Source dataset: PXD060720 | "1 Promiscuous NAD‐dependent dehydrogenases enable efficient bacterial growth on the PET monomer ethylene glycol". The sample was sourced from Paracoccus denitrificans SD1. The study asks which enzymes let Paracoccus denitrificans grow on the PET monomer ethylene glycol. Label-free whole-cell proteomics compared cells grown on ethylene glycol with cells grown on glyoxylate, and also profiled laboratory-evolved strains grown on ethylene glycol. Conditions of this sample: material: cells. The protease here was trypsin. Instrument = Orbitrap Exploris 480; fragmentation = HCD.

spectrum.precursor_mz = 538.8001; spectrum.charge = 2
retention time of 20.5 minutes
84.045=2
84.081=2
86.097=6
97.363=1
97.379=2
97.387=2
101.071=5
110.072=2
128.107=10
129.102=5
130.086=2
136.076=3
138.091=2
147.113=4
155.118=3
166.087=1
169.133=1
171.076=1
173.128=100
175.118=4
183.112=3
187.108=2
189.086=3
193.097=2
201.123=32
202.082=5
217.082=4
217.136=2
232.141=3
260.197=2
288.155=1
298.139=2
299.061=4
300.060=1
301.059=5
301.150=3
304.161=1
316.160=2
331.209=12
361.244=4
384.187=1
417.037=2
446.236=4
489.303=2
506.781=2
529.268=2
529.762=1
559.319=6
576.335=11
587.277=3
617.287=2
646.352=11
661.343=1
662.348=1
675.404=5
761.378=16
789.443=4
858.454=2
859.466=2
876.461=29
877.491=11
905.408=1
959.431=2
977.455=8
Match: TVSNVSQTLK - 0.99
Formula: C45H81N13O17
Intensity explained: 52%
Backbone bonds with an ion: 8 of 9
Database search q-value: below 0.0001
Observed mass: 1075.586 Da
Order not shown by the fragments: T1-V2
Peaks accounted for:
84.045=2 [imm Q-NH3]
84.081=2 [imm K-NH3]
86.097=6 [imm L/I]
97.363=1 [n/a]
97.379=2 [n/a]
97.387=2 [n/a]
101.071=5 [imm Q]
110.072=2 [n/a]
128.107=10 [n/a]
129.102=5 [y(1)-H2O]
130.086=2 [y(1)-NH3]
136.076=3 [n/a]
138.091=2 [n/a]
147.113=4 [y(1)]
155.118=3 [n/a]
166.087=1 [n/a]
169.133=1 [n/a]
171.076=1 [n/a]
173.128=100 [a(2)]
175.118=4 [n/a]
183.112=3 [b(2)-H2O]
187.108=2 [int. VS]
189.086=3 [n/a]
193.097=2 [n/a]
201.123=32 [b(2)]
202.082=5 [int. SN]
217.082=4 [n/a]
217.136=2 [n/a]
232.141=3 [n/a]
260.197=2 [y(2)]
288.155=1 [b(3)]
298.139=2 [n/a]
299.061=4 [n/a]
300.060=1 [n/a]
301.059=5 [n/a]
301.150=3 [int. VSN]
304.161=1 [n/a]
316.160=2 [n/a]
331.209=12 [n/a]
361.244=4 [y(3)]
384.187=1 [b(4)-H2O]
417.037=2 [n/a]
446.236=4 [n/a]
489.303=2 [y(4)]
506.781=2 [n/a]
529.268=2 [n/a]
529.762=1 [n/a]
559.319=6 [n/a]
576.335=11 [y(5)]
587.277=3 [n/a]
617.287=2 [n/a]
646.352=11 [n/a]
661.343=1 [n/a]
662.348=1 [n/a]
675.404=5 [y(6)]
761.378=16 [n/a]
789.443=4 [y(7)]
858.454=2 [n/a]
859.466=2 [n/a]
876.461=29 [n/a]
877.491=11 [n/a]
905.408=1 [n/a]
959.431=2 [n/a]
977.455=8 [n/a]
Further peaks fit a co-eluting peptide: VTDDSIDVGR [z=2] - y(1) 175.118, y(2) 232.141, y(3) 331.209, y(4) 446.236, y(5) 559.319, y(6) 646.352, y(7) 761.378, y(9) 977.455